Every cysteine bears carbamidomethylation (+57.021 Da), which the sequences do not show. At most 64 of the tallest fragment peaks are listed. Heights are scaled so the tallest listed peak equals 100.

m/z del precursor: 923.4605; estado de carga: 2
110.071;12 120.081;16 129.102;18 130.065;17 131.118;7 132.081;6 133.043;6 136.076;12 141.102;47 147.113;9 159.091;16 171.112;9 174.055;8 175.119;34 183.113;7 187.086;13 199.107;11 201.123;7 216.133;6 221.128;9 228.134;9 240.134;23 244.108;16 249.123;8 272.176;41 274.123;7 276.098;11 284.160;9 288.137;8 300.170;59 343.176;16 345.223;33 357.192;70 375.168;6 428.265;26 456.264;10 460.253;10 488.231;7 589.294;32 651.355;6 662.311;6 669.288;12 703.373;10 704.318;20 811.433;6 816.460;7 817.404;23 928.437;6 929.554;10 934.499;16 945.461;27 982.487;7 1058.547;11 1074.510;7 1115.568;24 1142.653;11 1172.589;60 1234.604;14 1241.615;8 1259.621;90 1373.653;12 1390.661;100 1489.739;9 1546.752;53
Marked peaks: 175.119 is y1, 345.223 is y3, 460.253 is y4, 589.294 is y5, 704.318 is y6, 817.404 is y7, 945.461 is y8, 1058.547 is y9, 1115.568 is y10, 1172.589 is y11, 1259.621 is y12, 1390.661 is y13, 1489.739 is y14, 1546.752 is y15, 300.170 is b2, 357.192 is b3, 456.264 is b4, 928.437 is y8-NH3, 1241.615 is y12-H2O, 272.176 is a2, 428.265 is a4, 171.112 is GL internal, 228.134 is GGL internal, 244.108 is WG internal, 288.137 is GVM internal, 343.176 is WGV internal, 375.168 is GVMS internal, 159.091 is W immonium
Suggested sequence: LWGVMSGGLQLDEDAVR
Probability correct: 99%
Modifications: none
Formula: C80H128N22O26S
Error: -1.4 ppm
Matched intensity: 67%
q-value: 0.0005
From protein: NAD-dependent protein deacetylase sirtuin-2-like (LOC118275571, A0A2H1VNG0)
Residues: 333-349
Observed mass: 1844.906 Da
Order taken from the database: L1-W2, A15-V16

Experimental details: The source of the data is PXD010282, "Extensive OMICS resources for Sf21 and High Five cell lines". Species listed for the study: Spodoptera frugiperda and Trichoplusia ni. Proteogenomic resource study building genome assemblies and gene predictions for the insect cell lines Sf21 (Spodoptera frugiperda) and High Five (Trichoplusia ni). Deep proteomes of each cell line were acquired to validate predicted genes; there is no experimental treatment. Experimental condition: strain: Sf21; material: cells; extract: tryptic peptides, high pH reversed-phase prefractionated; method: MaxQuant Andromeda peak list, HCD FTMS. Peptides were generated by digestion with trypsin. Charge deconvolution was applied to those fragments whose charge was readable.